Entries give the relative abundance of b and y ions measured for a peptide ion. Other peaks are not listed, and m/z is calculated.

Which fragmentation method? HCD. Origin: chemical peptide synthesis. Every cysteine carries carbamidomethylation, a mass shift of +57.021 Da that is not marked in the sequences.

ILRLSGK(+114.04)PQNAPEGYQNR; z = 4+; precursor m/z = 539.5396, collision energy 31
pico 175.12 intens. 0.060 (y1) / pico 209.11 intens. 0.020 (y3^2+) / pico 227.18 intens. 0.070 (b2) / pico 289.16 intens. 0.170 (y2) / pico 290.65 intens. 0.050 (y4^2+)
pico 319.16 intens. 0.030 (y5^2+) / pico 383.28 intens. 0.090 (b3) / pico 407.91 intens. 0.040 (b10^3+) / pico 417.22 intens. 0.510 (y3) / pico 431.59 intens. 0.080 (b11^3+)
pico 432.20 intens. 0.790 (y7^2+) / pico 441.78 intens. 0.150 (b7^2+) / pico 463.94 intens. 0.030 (b12^3+) / pico 467.72 intens. 0.040 (y8^2+) / pico 490.31 intens. 0.040 (b8^2+)
pico 496.36 intens. 0.050 (b4) / pico 554.34 intens. 0.150 (b9^2+) / pico 580.28 intens. 0.180 (y4) / pico 583.39 intens. 0.080 (b5) / pico 611.36 intens. 0.140 (b10^2+)
pico 637.31 intens. 1.000 (y5) / pico 640.41 intens. 0.080 (b6) / pico 643.66 intens. 0.040 (y16^3+) / pico 646.88 intens. 0.440 (b11^2+) / pico 681.36 intens. 0.030 (y17^3+)
pico 759.92 intens. 0.040 (b13^2+) / pico 766.35 intens. 0.380 (y6) / pico 788.43 intens. 0.090 (b14^2+) / pico 863.40 intens. 0.980 (y7) / pico 882.55 intens. 0.190 (b7)
pico 934.44 intens. 0.020 (y8) / pico 1048.48 intens. 0.050 (y9) / pico 1107.66 intens. 0.010 (b9)

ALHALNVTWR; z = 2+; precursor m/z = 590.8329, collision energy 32
pico 175.12 intens. 0.060 (y1) / pico 185.13 intens. 0.020 (b2) / pico 322.19 intens. 0.390 (b3) / pico 361.20 intens. 0.020 (y2) / pico 393.22 intens. 0.140 (b4)
pico 462.25 intens. 0.060 (y3) / pico 498.77 intens. 1.000 (y8^2+) / pico 506.31 intens. 0.040 (b5) / pico 555.31 intens. 0.060 (y9^2+) / pico 561.31 intens. 0.050 (y4)
pico 620.35 intens. 0.010 (b6) / pico 675.36 intens. 0.190 (y5) / pico 719.42 intens. 0.010 (b7) / pico 788.44 intens. 0.400 (y6) / pico 859.48 intens. 0.580 (y7)
pico 996.54 intens. 0.100 (y8)

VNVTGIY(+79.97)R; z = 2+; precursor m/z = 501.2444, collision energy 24
pico 175.12 intens. 0.060 (y1) / pico 214.12 intens. 0.830 (b2) / pico 313.19 intens. 0.230 (b3) / pico 345.15 intens. 0.030 (y5^2+) / pico 394.69 intens. 0.060 (y6^2+)
pico 414.23 intens. 0.100 (b4) / pico 418.15 intens. 0.090 (y2) / pico 451.71 intens. 0.060 (y7^2+) / pico 531.23 intens. 0.060 (y3) / pico 588.25 intens. 0.680 (y4)
pico 689.30 intens. 1.000 (y5) / pico 788.37 intens. 0.600 (y6) / pico 902.41 intens. 0.130 (y7)